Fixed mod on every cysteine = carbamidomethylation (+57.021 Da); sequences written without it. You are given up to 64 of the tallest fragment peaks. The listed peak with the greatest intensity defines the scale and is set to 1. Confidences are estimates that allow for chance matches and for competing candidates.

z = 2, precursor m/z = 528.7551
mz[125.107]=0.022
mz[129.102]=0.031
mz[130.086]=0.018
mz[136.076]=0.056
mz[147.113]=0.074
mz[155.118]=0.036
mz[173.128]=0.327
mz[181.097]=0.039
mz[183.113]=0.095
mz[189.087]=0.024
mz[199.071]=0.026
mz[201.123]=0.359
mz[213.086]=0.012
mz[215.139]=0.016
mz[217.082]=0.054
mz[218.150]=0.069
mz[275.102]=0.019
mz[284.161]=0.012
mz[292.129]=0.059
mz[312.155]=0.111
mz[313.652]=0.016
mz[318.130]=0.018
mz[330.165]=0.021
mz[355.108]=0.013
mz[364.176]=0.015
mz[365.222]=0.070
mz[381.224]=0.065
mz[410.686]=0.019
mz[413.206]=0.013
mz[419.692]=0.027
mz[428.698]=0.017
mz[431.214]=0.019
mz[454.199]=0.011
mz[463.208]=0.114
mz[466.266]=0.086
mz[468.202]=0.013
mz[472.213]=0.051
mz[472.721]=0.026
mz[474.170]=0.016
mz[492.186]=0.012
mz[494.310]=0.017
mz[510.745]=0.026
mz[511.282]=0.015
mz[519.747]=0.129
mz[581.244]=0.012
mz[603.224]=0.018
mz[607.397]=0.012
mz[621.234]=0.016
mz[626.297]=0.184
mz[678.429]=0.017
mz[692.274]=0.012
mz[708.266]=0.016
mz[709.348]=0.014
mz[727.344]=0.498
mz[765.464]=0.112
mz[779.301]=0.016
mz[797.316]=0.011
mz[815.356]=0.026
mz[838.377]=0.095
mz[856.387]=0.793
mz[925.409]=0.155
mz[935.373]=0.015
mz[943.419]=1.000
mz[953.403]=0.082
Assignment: LSETCTFAK (confident, 99%)
Modified residues: only the fixed ones
Chemical formula: C45H73N11O16S
Theoretical neutral mass: 1055.4957 Da
Explained intensity: 84%
Bonds covered: 8 of 8
Measured neutral mass: 1055.496 Da
Order not shown by the fragments: none
Labelled peaks: 943.419 (y8), 856.387 (y7), 727.344 (y6), 201.123 (b2), 173.128 (a2), 626.297 (y5), 925.409 (y8-H2O), 519.747 (precursor-H2O++), 463.208 (y8-H2O++), 312.155 (b3-H2O), 183.113 (b2-H2O), 838.377 (y7-H2O), 466.266 (y4), 147.113 (y1), 365.222 (y3), 218.150 (y2), 217.082 (int SE), 472.213 (y8++), 129.102 (y1-H2O), 419.692 (y7-H2O++), 199.071 (int SE-H2O), 189.087 (int SE-CO), 330.165 (b3), 431.214 (b4), 318.130 (int SET), 130.086 (y1-NH3), 428.698 (y7++), 313.652 (y5++), 364.176 (y6++), 413.206 (b4-H2O)

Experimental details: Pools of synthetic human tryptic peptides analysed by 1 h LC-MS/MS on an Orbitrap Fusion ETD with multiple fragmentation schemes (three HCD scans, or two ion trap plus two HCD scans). Experimental condition: run type: standard. Fragmented by HCD. No biological sample was used; the peptides were synthesised.